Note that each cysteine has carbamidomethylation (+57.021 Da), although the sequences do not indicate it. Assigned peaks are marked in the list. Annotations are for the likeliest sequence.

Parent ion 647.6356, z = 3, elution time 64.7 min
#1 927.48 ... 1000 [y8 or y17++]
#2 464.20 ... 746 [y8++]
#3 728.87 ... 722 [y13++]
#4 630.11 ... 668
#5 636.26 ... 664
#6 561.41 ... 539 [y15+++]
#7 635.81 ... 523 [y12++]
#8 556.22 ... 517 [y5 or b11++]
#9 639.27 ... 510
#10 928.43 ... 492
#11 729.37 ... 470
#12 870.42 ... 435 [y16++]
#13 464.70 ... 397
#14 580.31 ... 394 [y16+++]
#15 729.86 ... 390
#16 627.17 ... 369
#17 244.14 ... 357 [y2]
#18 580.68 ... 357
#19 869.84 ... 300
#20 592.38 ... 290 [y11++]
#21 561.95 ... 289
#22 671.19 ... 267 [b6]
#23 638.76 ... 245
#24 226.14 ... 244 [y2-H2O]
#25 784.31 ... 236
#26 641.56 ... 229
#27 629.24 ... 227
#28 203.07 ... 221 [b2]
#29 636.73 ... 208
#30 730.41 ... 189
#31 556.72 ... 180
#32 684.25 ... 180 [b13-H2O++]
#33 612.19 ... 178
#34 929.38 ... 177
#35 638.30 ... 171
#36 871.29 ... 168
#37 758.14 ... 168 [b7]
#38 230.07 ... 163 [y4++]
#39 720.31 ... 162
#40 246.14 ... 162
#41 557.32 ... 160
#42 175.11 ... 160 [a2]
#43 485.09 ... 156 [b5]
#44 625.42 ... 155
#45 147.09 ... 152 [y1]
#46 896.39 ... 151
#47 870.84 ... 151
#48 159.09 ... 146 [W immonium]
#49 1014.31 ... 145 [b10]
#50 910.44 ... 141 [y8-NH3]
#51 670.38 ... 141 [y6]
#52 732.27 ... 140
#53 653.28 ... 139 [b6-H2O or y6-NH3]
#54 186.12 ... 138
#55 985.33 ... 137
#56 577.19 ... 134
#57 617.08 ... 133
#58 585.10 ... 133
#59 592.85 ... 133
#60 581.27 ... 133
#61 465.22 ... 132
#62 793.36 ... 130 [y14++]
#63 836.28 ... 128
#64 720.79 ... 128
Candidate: SDGPQWSAGQPCNPSKPK, secure
PTMs: only the fixed ones
Elemental formula: C82H125N25O28S
Explained intensity: 46%
From protein: SPATS2-like protein (Spats2l, Q91WJ7)
Organism: Mus musculus
Precursor neutral mass: 1939.885 Da
Order not shown by the fragments: S1-D2, A8-Q10, P11-C12, N13-P14, S15-K16

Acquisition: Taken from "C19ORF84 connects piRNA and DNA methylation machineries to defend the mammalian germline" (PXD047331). Sample origin: Mus musculus. Digested with trypsin. Instrument and fragmentation method: Orbitrap Fusion Lumos, HCD. Fragment tolerance: 0.5 m/z.